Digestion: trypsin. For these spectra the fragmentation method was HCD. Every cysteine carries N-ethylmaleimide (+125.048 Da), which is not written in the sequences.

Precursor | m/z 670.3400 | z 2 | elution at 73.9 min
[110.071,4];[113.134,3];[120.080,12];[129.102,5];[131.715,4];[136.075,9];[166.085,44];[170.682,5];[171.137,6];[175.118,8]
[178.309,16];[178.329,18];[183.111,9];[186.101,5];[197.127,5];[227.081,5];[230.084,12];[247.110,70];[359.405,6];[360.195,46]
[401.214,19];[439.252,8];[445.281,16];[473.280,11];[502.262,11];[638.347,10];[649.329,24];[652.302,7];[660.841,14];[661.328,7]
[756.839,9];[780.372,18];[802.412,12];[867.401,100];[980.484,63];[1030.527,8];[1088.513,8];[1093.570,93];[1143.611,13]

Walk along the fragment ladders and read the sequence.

The precursor m/z of 670.3400 at charge 2+ translates to a neutral mass of 1338.665 Da.

y series | from C-terminus | start H2O + H+ (19.018):
y1 175.118: +156.100 = R
y3 401.214: +226.096 = a gap that fits E + P (order open)
y4 502.262: +101.048 = T
y5 649.329: +147.067 = F
y6 780.372: +131.043 = M
y7 867.401: +87.029 = S
y8 980.484: +113.083 = L/I
y9 1093.570: +113.086 = L/I
Delta mass, final y ion to intact peptide (MH+): 246.10 = a gap that fits M(+15.99) + V (order open)

b series, reading in from the N-terminus, initial value a proton (1.007):
b2 247.110: +246.103 = a gap that fits M(+15.99) + V (order open)
b3 360.195: +113.085 = L/I
b4 473.280: +113.085 = L/I

That gives [246.103]LLSMFT[226.096]R; these steps do not settle the rest. Each L may be isoleucine.

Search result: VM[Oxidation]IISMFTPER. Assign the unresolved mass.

- VM[Oxidation]: calculated 246.104, observed 246.103
- PE: calculated 226.095, observed 226.096
Its calculated mass is 1338.668 Da, and the precursor gives 1338.665.

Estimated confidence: near certain
Peak identities: 175.118 y1; 401.214 y3; 502.262 y4; 649.329 y5; 780.372 y6; 867.401 y7; 980.484 y8; 1093.570 y9; 247.110 b2; 360.195 b3; 473.280 b4; 183.111 b2-CH4SO; 445.281 a4; 661.328 p-H2O^2; 120.080 immonium F